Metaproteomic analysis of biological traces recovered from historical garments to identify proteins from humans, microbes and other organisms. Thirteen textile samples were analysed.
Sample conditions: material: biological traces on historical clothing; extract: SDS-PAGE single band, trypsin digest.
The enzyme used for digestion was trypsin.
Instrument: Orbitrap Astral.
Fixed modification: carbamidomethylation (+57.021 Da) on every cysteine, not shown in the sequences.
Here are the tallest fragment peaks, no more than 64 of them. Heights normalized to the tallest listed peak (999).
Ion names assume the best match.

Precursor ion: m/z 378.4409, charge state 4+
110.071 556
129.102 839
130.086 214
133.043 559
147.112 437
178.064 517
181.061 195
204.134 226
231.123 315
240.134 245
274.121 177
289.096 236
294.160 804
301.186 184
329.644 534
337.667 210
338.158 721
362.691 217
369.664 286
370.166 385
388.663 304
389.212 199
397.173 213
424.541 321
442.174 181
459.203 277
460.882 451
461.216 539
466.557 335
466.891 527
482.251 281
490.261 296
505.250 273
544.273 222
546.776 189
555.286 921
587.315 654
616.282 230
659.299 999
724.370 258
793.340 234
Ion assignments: 555.286 is y10++; 129.102 is y1-H2O; 294.160 is y5++; 587.315 is y5; 133.043 is immonium C(cam); 110.071 is immonium H; 466.891 is y12+++ 13C; 147.112 is y1; 466.557 is y12+++; 490.261 is y4; 482.251 is y8-H2O++; 459.203 is b4; 724.370 is y6; 362.691 is y6++; 130.086 is y1-NH3; 389.212 is y3; 546.776 is y10-NH3++; 442.174 is b4-NH3; 274.121 is b2
Peptide call: ICQGAEKHPTNQK, probability 99%
Modified residues: only the fixed ones; Monoisotopic mass: 1509.7358 Da; Intensity explained: 50%; Order not shown by the fragments: A5-K7, N11-Q12